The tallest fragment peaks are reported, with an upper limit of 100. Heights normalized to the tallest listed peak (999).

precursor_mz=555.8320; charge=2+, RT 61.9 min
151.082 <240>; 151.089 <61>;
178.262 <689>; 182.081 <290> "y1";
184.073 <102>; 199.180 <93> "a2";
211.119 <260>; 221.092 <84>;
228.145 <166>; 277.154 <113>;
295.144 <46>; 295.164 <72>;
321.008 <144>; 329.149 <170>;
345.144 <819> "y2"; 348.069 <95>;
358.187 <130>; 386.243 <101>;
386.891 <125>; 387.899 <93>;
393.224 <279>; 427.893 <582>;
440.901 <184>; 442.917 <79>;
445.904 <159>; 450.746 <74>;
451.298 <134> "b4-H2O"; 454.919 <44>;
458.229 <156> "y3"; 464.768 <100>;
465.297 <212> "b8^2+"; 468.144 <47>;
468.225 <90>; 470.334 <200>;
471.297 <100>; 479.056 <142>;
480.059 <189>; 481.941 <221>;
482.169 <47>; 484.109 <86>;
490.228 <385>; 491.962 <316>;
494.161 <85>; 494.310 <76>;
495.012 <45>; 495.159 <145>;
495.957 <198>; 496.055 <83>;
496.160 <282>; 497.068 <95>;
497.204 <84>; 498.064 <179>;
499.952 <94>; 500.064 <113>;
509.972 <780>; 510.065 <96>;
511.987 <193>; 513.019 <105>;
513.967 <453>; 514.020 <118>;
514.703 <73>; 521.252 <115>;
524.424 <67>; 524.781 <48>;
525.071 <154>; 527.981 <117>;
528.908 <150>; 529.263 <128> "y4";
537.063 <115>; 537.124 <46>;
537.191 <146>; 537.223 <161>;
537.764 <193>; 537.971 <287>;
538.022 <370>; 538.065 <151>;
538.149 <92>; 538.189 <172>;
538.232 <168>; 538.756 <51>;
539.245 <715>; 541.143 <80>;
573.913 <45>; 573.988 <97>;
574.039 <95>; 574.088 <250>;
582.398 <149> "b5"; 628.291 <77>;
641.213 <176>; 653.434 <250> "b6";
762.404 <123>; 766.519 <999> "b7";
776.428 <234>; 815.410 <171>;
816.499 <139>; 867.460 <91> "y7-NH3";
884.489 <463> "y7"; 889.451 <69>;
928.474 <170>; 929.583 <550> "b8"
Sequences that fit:
- ILKNLALYY (0.99)
Elemental formula: C55H87N11O13; Monoisotopic mass: 1109.6485 Da; Error: +0.9 ppm; Explained intensity: 23%; Cleavages seen: 5 of 8; Protein: Nck-associated protein 1 (NCKAP1, Q9Y2A7); Protein positions: 86-94; Neutral mass: 1109.649 Da; Residues whose order the peaks leave open: K3-L5

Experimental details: Source species: Homo sapiens. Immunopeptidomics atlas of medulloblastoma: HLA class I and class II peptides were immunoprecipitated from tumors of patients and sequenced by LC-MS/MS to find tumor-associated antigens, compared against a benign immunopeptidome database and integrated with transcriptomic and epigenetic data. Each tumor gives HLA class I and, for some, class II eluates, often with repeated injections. No protease was added before measurement. Note that the data were acquired on Orbitrap Fusion Lumos with CID fragmentation.